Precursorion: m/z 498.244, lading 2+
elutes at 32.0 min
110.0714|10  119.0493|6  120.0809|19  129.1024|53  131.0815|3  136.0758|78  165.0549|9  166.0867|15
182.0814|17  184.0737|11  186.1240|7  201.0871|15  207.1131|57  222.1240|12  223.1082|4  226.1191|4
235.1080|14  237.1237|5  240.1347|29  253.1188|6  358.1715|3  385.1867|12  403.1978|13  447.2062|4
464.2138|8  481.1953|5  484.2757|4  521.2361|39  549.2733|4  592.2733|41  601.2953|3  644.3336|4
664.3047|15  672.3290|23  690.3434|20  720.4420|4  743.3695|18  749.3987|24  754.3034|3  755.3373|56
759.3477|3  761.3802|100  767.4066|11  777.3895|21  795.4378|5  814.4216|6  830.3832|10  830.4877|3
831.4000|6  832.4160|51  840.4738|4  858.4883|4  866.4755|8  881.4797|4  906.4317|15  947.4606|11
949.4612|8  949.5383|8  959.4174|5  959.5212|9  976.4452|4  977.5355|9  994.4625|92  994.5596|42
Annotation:
  761.3802 y7
  136.0758 imm Y
  207.1131 a2
  832.4160 y8
  749.3987 a7
  672.3290 y6-H2O
  777.3895 b7
  690.3434 y6
  743.3695 y7-H2O
  664.3047 b6
  201.0871 y2-H2O
  906.4317 b8
  235.1080 b2
  549.2733 b5
  447.2062 y4
Potential peptides:
  YAASRDIEA, 0.99
Molecular formula: C42H66N12O16 | Backbone bonds with an ion: 7 of 8 | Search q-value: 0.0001 | From protein: Protocadherin Fat 1 (FAT1, Q14517) | Position in protein: 3253-3261 | Neutral mass: 994.473 Da

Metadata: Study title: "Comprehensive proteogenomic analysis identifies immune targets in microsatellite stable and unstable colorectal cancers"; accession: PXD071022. organism=Homo sapiens. Experimental condition: material: primary tumor tissue (colon); clinical group: colorectal adenocarcinoma; extract: HLA class I peptides (W6/32 immunoprecipitation). Prep note: protease digestion skipped. Mass spectrometer used: Orbitrap Ascend.